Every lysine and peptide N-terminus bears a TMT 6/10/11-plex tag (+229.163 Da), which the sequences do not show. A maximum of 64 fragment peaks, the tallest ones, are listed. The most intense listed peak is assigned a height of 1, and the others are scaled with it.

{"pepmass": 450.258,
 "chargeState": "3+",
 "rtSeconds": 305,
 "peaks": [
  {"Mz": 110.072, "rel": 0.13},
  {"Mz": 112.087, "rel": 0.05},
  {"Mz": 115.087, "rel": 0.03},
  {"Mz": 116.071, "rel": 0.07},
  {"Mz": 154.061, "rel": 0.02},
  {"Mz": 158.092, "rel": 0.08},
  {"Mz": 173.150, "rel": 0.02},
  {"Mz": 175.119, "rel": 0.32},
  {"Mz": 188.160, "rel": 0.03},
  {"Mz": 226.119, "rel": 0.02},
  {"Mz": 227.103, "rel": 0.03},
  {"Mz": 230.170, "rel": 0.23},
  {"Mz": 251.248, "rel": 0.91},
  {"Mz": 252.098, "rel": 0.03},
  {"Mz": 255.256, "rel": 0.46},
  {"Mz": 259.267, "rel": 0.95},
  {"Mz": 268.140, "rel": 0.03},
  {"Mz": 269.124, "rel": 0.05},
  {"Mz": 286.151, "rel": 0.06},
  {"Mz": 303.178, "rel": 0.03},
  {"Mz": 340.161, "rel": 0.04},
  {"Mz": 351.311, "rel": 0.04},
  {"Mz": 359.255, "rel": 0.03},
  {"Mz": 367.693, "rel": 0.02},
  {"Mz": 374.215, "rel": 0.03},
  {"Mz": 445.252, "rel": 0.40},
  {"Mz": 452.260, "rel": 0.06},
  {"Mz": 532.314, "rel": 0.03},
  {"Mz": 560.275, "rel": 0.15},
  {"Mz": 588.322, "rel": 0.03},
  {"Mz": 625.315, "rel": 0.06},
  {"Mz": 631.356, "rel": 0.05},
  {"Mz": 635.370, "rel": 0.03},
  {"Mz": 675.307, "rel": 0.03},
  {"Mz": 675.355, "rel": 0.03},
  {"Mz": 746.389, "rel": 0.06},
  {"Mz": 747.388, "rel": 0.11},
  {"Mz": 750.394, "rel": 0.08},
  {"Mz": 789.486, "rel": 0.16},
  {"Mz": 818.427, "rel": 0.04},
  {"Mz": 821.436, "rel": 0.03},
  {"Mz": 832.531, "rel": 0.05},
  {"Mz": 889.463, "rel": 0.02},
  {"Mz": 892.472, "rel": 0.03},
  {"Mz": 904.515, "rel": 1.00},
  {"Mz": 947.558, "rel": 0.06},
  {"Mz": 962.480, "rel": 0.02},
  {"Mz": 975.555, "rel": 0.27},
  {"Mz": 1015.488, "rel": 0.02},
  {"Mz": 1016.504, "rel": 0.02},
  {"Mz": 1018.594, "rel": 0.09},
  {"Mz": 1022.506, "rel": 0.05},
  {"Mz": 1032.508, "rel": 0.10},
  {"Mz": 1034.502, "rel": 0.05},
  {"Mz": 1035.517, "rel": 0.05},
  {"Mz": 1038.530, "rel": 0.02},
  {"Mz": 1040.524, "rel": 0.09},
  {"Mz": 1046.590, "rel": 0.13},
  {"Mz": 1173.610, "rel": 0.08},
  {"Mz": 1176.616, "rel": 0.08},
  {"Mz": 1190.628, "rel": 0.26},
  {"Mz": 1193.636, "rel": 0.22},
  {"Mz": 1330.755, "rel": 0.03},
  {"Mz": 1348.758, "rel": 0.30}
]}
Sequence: SKDDAAQR
Confidence: firm
Mods: only the fixed ones
Molecular formula: C50[13C]8H99N15[15N]2O19
Calculated monoisotopic mass: 1347.7512 Da
Share of listed intensity explained: 42%
Neutral mass: 1347.752 Da
Order taken from the database: S1-K2
What each peak is: 112.087 -> imm. R-NH3, 158.092 -> y1-NH3, 175.119 -> y1, 230.170 -> cleaved tag, 286.151 -> y2-NH3, 303.178 -> y2, 374.215 -> y3, 445.252 -> y4, 560.275 -> y5, 588.322 -> internal KDD, 675.307 -> y6, 789.486 -> b3, 904.515 -> b4, 947.558 -> a5, 975.555 -> b5, 1018.594 -> a6, 1046.590 -> b6, 1348.758 -> precursor

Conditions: The sample under study is from Lathyrus oleraceus subsp. oleraceus. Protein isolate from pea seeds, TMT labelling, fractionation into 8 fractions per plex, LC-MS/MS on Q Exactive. Recorded for this sample: material: seed protein isolate. The digest was prepared with trypsin. MS used: Q Exactive.